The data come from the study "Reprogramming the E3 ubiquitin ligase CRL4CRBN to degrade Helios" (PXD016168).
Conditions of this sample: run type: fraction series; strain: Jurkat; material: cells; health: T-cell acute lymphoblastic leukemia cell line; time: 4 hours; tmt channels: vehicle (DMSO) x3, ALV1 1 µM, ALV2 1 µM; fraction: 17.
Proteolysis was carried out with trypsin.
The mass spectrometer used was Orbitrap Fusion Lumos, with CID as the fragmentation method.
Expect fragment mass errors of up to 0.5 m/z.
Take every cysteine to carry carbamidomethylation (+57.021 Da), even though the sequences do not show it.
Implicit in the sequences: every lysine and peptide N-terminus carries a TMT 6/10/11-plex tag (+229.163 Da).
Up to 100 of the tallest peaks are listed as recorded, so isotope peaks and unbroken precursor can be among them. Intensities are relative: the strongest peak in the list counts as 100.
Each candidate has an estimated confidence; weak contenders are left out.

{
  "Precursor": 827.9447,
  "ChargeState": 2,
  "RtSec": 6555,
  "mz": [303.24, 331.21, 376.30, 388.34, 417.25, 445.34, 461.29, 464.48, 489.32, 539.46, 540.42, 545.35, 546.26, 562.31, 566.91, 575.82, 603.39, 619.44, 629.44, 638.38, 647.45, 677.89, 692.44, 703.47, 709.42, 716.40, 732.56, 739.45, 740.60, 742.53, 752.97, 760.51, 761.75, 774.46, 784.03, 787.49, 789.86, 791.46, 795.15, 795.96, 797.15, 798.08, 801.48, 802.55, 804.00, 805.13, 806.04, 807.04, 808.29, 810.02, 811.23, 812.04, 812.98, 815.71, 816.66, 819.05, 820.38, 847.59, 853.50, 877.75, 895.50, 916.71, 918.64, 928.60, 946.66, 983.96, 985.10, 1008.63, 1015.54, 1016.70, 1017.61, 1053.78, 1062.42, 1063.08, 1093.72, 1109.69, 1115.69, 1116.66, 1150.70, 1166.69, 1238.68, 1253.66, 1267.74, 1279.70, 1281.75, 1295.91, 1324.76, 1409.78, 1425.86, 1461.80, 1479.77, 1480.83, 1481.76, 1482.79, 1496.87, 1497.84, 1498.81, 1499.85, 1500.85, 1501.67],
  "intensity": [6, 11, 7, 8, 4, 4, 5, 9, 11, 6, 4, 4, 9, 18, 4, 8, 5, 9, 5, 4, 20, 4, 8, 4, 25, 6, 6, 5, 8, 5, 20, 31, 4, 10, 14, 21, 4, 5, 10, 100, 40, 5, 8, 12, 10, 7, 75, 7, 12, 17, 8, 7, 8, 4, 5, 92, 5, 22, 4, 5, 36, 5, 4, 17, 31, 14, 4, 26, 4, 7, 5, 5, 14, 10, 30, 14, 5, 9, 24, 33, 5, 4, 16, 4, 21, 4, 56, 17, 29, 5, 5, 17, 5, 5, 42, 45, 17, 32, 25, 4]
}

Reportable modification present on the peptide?
No, none to report.

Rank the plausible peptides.
1) TGTGTLSVFGMQAR [0.99]

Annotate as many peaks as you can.
562.31 = y5+; 709.42 = y6+; 895.50 = y8+; 1008.63 = y9+; 1109.69 = y10+; 1166.69 = y11+; 1267.74 = y12+; 1324.76 = y13+; 331.21 = b1+; 388.34 = b2+; 489.32 = b3+; 546.26 = b4+; 647.45 = b5+; 760.51 = b6+; 847.59 = b7+; 946.66 = b8+; 1093.72 = b9+; 1150.70 = b10+; 1281.75 = b11+; 1409.78 = b12+; 1480.83 = b13+; 545.35 = y5-NH3+; 692.44 = y6-NH3+; 791.46 = y7-NH3+; 629.44 = b5-H2O+; 742.53 = b6-H2O+; 928.60 = b8-H2O+; 303.24 = a1+; 461.29 = a3+; 619.44 = a5+; 732.56 = a6+; 918.64 = a8+; 819.05 = p-H2O++; 1481.76 = b13+ isotope

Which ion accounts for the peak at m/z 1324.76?
The peak at m/z 1324.76 comes from y13+, that is, the last 13 residues (GTGTLSVFGMQAR), charge 1+.